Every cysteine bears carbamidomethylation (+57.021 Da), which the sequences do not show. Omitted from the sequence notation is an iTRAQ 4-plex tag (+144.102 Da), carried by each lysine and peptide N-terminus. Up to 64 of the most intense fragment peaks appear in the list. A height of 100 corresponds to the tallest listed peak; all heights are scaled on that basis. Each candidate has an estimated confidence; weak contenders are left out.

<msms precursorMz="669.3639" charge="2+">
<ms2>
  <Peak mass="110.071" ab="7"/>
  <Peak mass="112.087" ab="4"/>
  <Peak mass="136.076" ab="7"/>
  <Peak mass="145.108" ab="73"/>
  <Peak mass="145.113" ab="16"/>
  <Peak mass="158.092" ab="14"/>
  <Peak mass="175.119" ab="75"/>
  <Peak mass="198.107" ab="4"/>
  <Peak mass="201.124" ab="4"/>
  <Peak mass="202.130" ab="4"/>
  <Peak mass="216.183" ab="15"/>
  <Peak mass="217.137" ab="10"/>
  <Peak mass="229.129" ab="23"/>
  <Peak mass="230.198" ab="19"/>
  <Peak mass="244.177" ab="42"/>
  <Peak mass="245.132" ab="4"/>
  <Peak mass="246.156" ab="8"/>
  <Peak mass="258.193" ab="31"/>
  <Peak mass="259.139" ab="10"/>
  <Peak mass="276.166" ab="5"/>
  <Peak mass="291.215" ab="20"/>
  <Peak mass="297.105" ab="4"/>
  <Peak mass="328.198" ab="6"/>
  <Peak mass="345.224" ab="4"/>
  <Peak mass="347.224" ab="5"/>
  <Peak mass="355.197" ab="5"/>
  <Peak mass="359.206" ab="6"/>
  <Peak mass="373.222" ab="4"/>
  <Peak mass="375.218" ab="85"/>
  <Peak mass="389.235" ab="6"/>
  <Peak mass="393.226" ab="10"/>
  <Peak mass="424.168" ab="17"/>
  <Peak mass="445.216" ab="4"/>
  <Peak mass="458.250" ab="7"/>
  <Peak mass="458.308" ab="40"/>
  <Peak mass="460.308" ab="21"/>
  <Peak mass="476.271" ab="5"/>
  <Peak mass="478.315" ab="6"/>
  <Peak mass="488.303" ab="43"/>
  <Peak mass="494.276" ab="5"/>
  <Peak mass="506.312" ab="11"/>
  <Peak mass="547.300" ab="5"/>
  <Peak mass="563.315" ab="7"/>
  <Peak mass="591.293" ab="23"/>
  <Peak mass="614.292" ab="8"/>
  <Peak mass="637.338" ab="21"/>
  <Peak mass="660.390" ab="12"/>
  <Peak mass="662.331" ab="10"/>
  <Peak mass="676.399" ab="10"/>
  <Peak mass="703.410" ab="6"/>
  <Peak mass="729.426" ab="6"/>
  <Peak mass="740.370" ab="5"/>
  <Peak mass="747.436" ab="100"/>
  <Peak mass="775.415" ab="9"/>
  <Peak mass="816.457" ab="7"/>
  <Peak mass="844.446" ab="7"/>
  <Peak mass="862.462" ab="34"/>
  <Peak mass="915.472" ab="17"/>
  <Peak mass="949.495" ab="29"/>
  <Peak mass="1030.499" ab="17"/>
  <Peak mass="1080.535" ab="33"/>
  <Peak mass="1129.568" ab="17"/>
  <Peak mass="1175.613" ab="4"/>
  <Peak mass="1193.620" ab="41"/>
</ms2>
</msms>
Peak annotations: 112.087 -> imm(R-NH3); 145.108 -> tag ion; 158.092 -> y1-NH3; 175.119 -> y1; 230.198 -> a1; 258.193 -> b1; 259.139 -> y2-NH3; 276.166 -> y2; 389.235 -> b2; 476.271 -> b3; 563.315 -> y5; 591.293 -> b4; 662.331 -> b5; 676.399 -> y6; 729.426 -> y7-H2O; 747.436 -> y7; 775.415 -> b6; 949.495 -> y9; 1080.535 -> y10
Putative IDs:
1. LMSN[Deamidated]ALSTVTR (99%)
PTMs: deamidation on N4; Theoretical neutral mass: 1336.7142 Da; Explained intensity: 42%; Bonds covered: 8 of 10; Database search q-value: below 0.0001; Stretches of unproven order: S7-V9

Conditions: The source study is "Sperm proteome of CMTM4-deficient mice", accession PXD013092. The origin of the sample is Mus musculus. The sample: material: sperm; itraq mix: Cmtm4 knockout and wild type. Digestion of the proteins employed trypsin. Measurements were performed with Q Exactive as the instrument.